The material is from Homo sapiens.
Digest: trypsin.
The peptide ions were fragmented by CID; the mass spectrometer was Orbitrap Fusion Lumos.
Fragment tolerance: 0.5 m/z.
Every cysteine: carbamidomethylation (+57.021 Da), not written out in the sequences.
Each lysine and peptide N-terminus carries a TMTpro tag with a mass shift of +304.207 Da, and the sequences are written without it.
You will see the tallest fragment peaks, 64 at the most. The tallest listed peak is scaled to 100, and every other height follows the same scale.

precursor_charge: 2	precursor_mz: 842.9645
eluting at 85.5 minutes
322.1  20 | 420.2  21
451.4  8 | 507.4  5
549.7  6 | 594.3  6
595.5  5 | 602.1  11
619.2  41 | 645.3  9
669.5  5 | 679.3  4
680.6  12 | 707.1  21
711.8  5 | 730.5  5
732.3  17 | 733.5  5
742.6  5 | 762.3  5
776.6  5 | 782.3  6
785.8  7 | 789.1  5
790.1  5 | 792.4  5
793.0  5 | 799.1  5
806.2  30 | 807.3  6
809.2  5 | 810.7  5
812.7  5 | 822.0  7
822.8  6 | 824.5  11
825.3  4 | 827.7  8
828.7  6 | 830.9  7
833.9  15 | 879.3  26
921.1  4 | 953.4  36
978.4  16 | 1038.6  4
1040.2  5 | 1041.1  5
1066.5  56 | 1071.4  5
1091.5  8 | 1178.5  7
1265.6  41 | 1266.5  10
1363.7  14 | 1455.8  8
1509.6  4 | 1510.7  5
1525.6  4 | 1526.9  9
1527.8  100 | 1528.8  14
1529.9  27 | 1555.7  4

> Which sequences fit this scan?
DSSLVFIPAEFR (0.99)

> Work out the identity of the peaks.
y2 at 322.1, b1 at 420.2, b3 at 594.3, y5-NH3 at 602.1, y5 at 619.2, a4 at 679.3, b4 at 707.1, y6 at 732.3, y6 13C at 733.5, b5 at 806.2, b5 13C at 807.3, prec-H2O 2+ at 833.9, y7 at 879.3, b6 at 953.4, y8 at 978.4, a7 at 1038.6, b7 at 1066.5, y9 at 1091.5, y10 at 1178.5, y11 at 1265.6, y11 13C at 1266.5, b10 at 1363.7, b11 at 1510.7

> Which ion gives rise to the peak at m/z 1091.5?
The m/z 1091.5 peak is y9, meaning the last 9 residues (LVFIPAEFR), charge 1+.

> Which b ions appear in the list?
b1, b3, b4, b5, b6, b7, b10 and b11.

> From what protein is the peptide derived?
Collagen alpha-3(VI) chain (COL6A3, P12111), residues 598 to 609.

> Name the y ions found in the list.
y2, y5, y6, y7, y8, y9, y10 and y11.